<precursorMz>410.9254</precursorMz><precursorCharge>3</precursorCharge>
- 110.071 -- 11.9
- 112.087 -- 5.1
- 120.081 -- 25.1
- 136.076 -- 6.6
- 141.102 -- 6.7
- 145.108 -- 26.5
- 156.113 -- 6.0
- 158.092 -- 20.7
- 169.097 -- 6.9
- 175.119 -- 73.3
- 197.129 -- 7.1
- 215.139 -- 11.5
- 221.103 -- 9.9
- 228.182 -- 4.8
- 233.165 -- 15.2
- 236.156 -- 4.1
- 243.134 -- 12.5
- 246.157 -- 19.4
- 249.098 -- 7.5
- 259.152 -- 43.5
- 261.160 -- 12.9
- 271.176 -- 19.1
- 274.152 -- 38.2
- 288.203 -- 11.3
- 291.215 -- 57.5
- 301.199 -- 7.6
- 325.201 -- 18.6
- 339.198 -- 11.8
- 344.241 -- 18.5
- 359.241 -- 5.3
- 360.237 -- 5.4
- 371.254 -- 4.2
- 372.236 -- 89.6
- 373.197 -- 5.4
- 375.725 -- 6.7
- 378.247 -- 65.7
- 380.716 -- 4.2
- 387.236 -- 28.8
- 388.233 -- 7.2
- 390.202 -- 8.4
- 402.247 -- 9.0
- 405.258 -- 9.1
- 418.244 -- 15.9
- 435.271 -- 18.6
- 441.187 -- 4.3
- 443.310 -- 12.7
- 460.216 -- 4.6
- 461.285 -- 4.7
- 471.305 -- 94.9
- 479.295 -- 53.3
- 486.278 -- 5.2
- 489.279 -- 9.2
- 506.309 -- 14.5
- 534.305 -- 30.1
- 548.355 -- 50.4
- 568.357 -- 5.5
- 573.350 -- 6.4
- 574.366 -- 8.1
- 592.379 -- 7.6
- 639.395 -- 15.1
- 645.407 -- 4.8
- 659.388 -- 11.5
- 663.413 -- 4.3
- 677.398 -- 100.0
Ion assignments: 141.102 -> int. PA-CO | 145.108 -> cleaved tag | 169.097 -> int. PA | 197.129 -> int. VP | 215.139 -> int. LT | 259.152 -> b1 | 291.215 -> y1 | 344.241 -> a2 | 360.237 -> y2-H2O | 372.236 -> b2 | 378.247 -> y2 | 443.310 -> a3 | 461.285 -> y3-H2O | 471.305 -> b3 | 479.295 -> y3 | 568.357 -> b4 | 574.366 -> y4-H2O | 592.379 -> y4 | 639.395 -> b5 | 645.407 -> y5-H2O | 663.413 -> y5
Sequence: [iTRAQ4plex]-NIVPALTSK[iTRAQ4plex] - near certain
Calculated mass: 1229.7587 Da; Precursor error: -3.5 ppm; Share of listed intensity explained: 44%; Backbone bonds with an ion: 8 of 8; Protein match: ATP-dependent (S)-NAD(P)H-hydrate dehydratase (Naxd, Q9CZ42); Protein positions: 55-63

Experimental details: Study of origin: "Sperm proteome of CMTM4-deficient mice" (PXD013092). The sample is from Mus musculus. Conditions of this sample: material: sperm; itraq mix: Cmtm4 knockout and wild type. Proteins were subjected to digestion with trypsin. What were the spectra measured on? Q Exactive.